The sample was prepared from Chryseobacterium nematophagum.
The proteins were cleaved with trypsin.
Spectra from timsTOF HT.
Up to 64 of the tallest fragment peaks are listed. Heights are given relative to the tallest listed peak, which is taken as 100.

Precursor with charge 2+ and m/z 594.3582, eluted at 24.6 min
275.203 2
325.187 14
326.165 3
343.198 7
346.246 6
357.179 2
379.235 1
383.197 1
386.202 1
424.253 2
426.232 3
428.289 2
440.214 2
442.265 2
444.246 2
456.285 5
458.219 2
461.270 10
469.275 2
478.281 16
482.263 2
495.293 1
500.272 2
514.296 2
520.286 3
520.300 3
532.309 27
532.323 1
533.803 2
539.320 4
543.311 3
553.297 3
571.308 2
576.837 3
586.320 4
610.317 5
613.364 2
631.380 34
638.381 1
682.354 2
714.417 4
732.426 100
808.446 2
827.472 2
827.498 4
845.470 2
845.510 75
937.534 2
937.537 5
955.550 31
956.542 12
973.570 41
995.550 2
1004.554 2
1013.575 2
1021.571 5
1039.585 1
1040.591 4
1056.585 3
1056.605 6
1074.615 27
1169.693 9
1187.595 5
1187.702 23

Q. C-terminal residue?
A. Lysine, i.e. K.

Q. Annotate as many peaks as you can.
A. y3 +AKK 346.246 | y4 +D 461.270 | y5 +A 532.309 | y6 +V 631.380 | y7 +T 732.426 | y8 +L 845.510 | y9 +Q 973.570 | y10 +T 1074.615 | b3 +LTQ 343.198 | b4 +L 456.285 | y4-NH3 444.246 | y5-H2O 514.296 | y6-H2O 613.364 | y7-H2O 714.417 | y8-H2O 827.498 | y9-H2O 955.550 | y9-NH3 956.542 | y9-H2O++ 478.281 | y10-H2O 1056.605 | b3-H2O 325.187 | b5-H2O 539.320 | b6-H2O 638.381 | a4 428.289 | parent 1187.702 | internal-VADA 357.179 | internal-ADAK 386.202 | internal-QLTV 442.265

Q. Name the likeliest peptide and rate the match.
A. LTQLTVADAKK (prob. 99%)

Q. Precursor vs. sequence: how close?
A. The theoretical value, m/z 594.3533, yields a relative error of +8.2 ppm.